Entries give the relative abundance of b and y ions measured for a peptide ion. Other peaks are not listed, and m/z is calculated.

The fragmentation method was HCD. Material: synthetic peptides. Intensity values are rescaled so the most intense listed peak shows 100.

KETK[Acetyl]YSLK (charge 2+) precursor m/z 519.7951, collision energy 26
147.113 56 y1
258.145 10 b2
260.197 14 y2
347.229 17 y3
359.193 3 b3
390.200 6 b6 2+
391.226 3 y6 2+
446.742 3 b7 2+
510.292 19 y4
529.298 7 b4
680.398 11 y5
692.361 9 b5
779.393 14 b6
781.445 74 y6
892.477 40 b7
910.488 100 y7

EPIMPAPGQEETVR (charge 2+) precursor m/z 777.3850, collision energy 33
175.119 9 y1
227.103 3 b2
274.187 1 y2
340.187 9 b3
375.235 2 y3
458.230 26 y8 2+
471.227 7 b4
493.749 3 y9 2+
504.278 3 y4
542.275 7 y10 2+
607.795 3 y11 2+
633.320 3 y5
761.379 2 y6
818.400 4 y7
915.453 46 y8
986.490 9 y9
1083.543 100 y10
1214.583 12 y11
1327.667 4 y12

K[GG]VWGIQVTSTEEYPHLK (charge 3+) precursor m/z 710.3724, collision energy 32
147.113 27 y1
260.197 11 y2
342.214 23 b2
397.256 18 y3
413.732 15 b6 2+
494.309 100 y4
513.790 6 b8 2+
528.293 22 b3
585.314 30 b4
657.372 30 y5
698.398 58 b5
716.359 6 y12 2+
786.414 33 y6
826.457 64 b6
894.452 7 y15 2+
915.457 37 y7
925.525 22 b7
935.460 12 b15 2+
1016.505 38 y8
1103.537 56 y9
1204.584 52 y10
1303.653 16 y11
1431.711 6 y12

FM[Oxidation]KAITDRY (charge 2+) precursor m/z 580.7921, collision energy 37
182.081 6 y1
295.111 11 b2
338.182 29 y2
423.206 2 b3
433.740 9 y7 2+
453.209 6 y3
490.255 1 b8 2+
494.243 4 b4
507.258 5 y8 2+
554.257 30 y4
667.341 52 y5
738.378 100 y6
866.473 82 y7
1013.508 1 y8

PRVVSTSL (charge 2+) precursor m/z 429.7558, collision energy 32
132.102 100 y1
219.134 78 y2
226.653 7 b4 2+
254.161 24 b2
270.169 8 b5 2+
320.182 3 y3
320.692 2 b6 2+
353.230 14 b3
452.298 45 b4
506.282 1 y5
539.330 43 b5
605.350 4 y6
640.378 55 b6
727.410 52 b7
761.452 1 y7

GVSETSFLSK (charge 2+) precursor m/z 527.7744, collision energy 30
147.113 6 y1
157.097 37 b2
234.145 12 y2
244.129 8 b3
347.229 6 y3
373.172 2 b4
449.729 7 y8 2+
474.219 2 b5
494.297 6 y4
581.329 17 y5
682.377 46 y6
811.420 16 y7
898.452 100 y8

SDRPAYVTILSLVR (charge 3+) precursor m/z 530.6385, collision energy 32
175.119 12 y1
274.187 7 y2
294.197 2 y5 2+
345.664 3 b6 2+
359.167 5 b3
387.271 13 y3
395.198 7 b7 2+
445.722 15 b8 2+
474.303 81 y4
502.264 2 b9 2+
527.257 11 b5
587.388 100 y5
690.321 47 b6
700.472 28 y6
789.389 26 b7
801.519 32 y7
890.437 28 b8
900.588 2 y8
1003.521 13 b9

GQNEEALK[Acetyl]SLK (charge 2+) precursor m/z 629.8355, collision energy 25
147.113 14 y1
186.087 71 b2
260.197 8 y2
300.130 15 b3
347.229 48 y3
429.173 14 b4
517.334 35 y4
537.295 26 y9 2+
558.215 6 b5
601.325 4 y10 2+
630.419 30 y5
701.456 56 y6
742.337 5 b7
830.498 69 y7
912.442 9 b8
959.541 36 y8
999.474 2 b9
1073.584 100 y9
1112.558 2 b10

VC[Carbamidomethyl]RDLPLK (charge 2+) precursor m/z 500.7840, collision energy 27
147.113 99 y1
260.106 4 b2
260.197 10 y2
266.121 1 b4 2+
322.663 15 b5 2+
357.250 52 y3
371.189 99 b6 2+
416.207 4 b3
427.731 9 b7 2+
451.250 11 y7 2+
470.334 61 y4
531.234 83 b4
585.361 3 y5
644.318 83 b5
741.371 3 b6
854.455 100 b7
901.492 5 y7

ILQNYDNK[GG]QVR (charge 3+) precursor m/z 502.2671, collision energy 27
175.119 39 y1
227.175 46 b2
274.187 27 y2
322.696 8 y4 2+
355.234 7 b3
379.717 13 y5 2+
402.246 52 y3
437.230 7 y6 2+
469.277 5 b4
518.762 23 y7 2+
575.784 40 y8 2+
639.813 71 y9 2+
644.384 20 y4
696.355 100 y10 2+
747.367 2 b6
758.427 27 y5
873.454 40 y6
1036.517 25 y7
1150.560 30 y8

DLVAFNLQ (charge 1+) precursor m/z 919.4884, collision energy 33
147.076 70 y1
229.118 80 b2
260.160 75 y2
328.187 100 b3
374.203 17 y3
399.224 88 b4
521.272 15 y4
546.292 40 b5
592.309 5 y5
660.335 13 b6
773.419 25 b7

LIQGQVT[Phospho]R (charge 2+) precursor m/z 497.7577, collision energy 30
175.119 80 y1
227.175 70 b2
292.134 12 y4 2+
355.234 22 b3
356.133 15 y2
384.674 15 y6 2+
640.281 100 y5
768.340 27 y6
881.424 28 y7

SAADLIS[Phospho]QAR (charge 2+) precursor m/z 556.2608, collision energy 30
159.076 100 b2
175.119 81 y1
230.114 38 b3
246.156 11 y2
327.652 6 y5 2+
345.140 59 b4
374.215 14 y3
384.194 24 y6 2+
441.708 9 y7 2+
458.225 25 b5
477.226 15 y8 2+
512.745 4 y9 2+
541.213 83 y4
654.297 28 y5
767.381 40 y6
882.408 48 y7
953.445 42 y8